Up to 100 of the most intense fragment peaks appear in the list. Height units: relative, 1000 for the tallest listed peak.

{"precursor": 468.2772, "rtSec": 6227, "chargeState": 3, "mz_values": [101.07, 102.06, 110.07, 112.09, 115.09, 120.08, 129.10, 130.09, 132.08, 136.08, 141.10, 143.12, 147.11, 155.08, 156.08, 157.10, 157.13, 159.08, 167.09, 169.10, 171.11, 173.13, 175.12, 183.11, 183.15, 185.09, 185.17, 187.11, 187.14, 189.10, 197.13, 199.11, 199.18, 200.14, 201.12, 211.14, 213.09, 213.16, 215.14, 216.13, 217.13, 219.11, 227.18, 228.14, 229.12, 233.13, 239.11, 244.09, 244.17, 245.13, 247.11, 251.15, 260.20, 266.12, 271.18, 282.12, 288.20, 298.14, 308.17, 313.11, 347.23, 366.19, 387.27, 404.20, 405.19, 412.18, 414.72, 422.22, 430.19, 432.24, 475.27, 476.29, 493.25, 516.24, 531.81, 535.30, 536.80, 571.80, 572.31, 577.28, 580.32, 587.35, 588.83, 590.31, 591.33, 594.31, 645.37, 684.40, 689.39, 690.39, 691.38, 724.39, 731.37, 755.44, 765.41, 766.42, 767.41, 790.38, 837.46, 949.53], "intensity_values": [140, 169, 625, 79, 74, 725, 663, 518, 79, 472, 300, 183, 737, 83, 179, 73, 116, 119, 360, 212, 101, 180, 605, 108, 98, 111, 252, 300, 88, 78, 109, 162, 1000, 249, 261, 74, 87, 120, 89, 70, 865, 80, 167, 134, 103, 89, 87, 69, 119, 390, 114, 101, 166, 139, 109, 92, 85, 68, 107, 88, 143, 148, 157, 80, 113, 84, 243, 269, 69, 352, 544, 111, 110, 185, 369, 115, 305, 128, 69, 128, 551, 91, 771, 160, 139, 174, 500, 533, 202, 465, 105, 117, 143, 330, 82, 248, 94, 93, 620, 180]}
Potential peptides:
- LINLH[Carbamidomethyl]APAEVLR [strong, 90%]
Monoisotopic mass: 1401.8092 Da
Error: +0.4 ppm
Intensity explained: 33%
Cleavages seen: 10 of 11
Protein match: Small ribosomal subunit protein uS10 (rps-20, Q8WQA8)
Location: 87-98
Species: Caenorhabditis elegans
Peak identities: immonium E 102.06, immonium H 110.07, immonium R-NH3 112.09, y1 175.12, a2 199.18, b2 227.18, y2-NH3 271.18, y2 288.20, int. PAE 298.14, y3 387.27, int. NLH[Carbamidomethyl] 422.22, y8++ 475.27, int. NLH[Carbamidomethyl]A 493.25, y9++ 531.81, int. INLH[Carbamidomethyl] 535.30, y10-NH3++ 580.32, y5 587.35, y10++ 588.83, y11++ 645.37, y6 684.40, y7 755.44, y8 949.53

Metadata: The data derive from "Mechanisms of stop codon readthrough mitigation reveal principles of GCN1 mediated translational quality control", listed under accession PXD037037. Species in the dataset: Caenorhabditis elegans and Homo sapiens. Protease for the digest: trypsin. MS/MS on Q Exactive HF, fragmentation by HCD.